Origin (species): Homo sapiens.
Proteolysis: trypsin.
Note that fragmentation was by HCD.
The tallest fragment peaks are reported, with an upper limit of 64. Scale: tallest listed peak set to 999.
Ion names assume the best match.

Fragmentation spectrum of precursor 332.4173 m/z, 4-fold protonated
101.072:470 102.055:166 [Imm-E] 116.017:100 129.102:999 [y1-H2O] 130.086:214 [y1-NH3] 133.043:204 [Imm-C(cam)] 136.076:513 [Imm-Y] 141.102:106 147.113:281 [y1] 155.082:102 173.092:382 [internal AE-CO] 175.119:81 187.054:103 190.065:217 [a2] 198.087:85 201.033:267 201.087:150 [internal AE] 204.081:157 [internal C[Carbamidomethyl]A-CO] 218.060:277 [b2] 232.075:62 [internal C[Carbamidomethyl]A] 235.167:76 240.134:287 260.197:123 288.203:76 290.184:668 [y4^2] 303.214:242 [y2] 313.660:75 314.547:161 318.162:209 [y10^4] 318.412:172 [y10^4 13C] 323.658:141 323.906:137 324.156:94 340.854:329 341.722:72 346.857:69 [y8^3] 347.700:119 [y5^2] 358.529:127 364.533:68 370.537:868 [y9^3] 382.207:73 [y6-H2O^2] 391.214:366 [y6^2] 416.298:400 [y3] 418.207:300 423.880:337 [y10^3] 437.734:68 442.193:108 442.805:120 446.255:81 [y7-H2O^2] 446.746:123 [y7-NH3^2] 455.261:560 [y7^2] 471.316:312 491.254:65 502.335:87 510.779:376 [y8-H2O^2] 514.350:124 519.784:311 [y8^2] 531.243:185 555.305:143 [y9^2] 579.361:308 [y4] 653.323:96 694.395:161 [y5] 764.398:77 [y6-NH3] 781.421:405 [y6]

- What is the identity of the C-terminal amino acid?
  Residue: lysine (K).

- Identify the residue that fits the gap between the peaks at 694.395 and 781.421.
  Gap: 87.026 | Match: serine (S) | Residue mass: 87.032

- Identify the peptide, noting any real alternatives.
  GC[Carbamidomethyl]AEKSDYIRK
Chance of being right: 0.99